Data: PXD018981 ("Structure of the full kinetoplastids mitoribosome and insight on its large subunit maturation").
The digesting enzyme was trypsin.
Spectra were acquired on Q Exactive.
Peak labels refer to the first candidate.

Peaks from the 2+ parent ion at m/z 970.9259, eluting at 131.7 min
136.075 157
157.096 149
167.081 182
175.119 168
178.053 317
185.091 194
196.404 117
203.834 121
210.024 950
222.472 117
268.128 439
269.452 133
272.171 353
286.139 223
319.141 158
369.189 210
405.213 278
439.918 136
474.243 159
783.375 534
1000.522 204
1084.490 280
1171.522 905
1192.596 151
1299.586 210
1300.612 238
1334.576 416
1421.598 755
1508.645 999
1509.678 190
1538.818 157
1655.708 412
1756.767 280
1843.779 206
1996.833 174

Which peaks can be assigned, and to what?
136.075 is imm Y, 157.096 is a2, 167.081 is b2-H2O, 175.119 is y1, 185.091 is b2, 268.128 is b3-H2O, 272.171 is y2, 286.139 is b3, 369.189 is y3-NH3, 783.375 is y6, 1084.490 is y8, 1171.522 is y9, 1334.576 is y10, 1421.598 is y11, 1508.645 is y12, 1655.708 is y13, 1756.767 is y14, 1843.779 is y15

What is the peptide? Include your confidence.
PSTFSSYSDWSYFNPR, probability 99%